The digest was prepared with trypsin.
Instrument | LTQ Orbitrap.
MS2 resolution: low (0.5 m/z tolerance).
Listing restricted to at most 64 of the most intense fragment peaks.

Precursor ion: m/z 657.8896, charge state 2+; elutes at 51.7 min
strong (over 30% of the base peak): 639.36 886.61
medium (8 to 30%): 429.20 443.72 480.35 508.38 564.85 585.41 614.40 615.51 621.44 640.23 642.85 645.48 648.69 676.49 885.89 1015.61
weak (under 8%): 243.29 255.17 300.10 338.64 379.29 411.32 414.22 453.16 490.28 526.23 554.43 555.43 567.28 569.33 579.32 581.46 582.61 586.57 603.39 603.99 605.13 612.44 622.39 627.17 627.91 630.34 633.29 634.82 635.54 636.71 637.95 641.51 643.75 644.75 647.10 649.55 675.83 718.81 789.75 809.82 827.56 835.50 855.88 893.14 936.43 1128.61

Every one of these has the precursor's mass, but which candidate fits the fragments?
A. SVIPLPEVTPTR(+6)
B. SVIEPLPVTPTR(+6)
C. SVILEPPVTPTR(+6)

B: SVIEPLPVTPTR(+6).

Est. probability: 0.99
Matched peaks: y8 = 886.61, b6 = 639.36, p-H2O^2 = 648.69, y11^2 = 614.40, y10^2 = 564.85, y6 = 676.49, b6 iso1 = 640.23, b4 = 429.20, y9 = 1015.61, y8^2 = 443.72, b6-H2O = 621.44, y4 = 480.35, b5-H2O or y9^2 = 508.38, b9 = 936.43, y3 = 379.29, y10 = 1128.61, b8 = 835.50, b6-H2O iso1 = 622.39, b3 = 300.10, b4-H2O = 411.32, b5 = 526.23